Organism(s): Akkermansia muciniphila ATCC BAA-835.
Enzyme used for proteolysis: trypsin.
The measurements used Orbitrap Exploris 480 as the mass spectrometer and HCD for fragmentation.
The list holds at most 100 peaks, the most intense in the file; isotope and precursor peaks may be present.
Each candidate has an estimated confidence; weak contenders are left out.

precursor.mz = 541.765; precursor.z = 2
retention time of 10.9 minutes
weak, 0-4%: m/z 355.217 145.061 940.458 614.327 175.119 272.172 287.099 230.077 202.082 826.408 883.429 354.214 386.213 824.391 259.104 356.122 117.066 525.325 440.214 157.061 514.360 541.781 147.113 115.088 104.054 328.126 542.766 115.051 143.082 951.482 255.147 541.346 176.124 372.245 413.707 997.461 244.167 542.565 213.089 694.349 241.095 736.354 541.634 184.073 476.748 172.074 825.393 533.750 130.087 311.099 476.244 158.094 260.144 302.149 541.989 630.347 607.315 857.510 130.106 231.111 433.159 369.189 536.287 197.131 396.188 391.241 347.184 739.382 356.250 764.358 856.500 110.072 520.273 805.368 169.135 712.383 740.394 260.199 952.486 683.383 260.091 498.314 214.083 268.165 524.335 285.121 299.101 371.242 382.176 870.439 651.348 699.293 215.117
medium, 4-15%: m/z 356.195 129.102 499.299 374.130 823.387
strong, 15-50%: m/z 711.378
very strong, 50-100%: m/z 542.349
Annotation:
- 104.054: immonium M
- 129.102: y1-H2O
- 130.087: y1-NH3
- 130.106: y1-H2O iso1
- 147.113: y1
- 260.144: b2
- 260.199: y2
- 391.241: y3
- 476.244: y8++
- 476.748: y8++ iso1
- 607.315: y5
- 736.354: y6
- 823.387: y7
- 824.391: y7 iso1
- 825.393: y7 iso2
- 951.482: y8
- 952.486: y8 iso1
Putative peptide: MKSESEMLK 90%
Mods: none; Calculated monoisotopic mass: 1081.5148 Da; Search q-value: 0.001; Protein: DNA-directed RNA polymerase subunit alpha (rpoA, B2UL53); Location: 300-308; Taxon: Akkermansia muciniphila; Order not fixed by the main ion series: S5-E6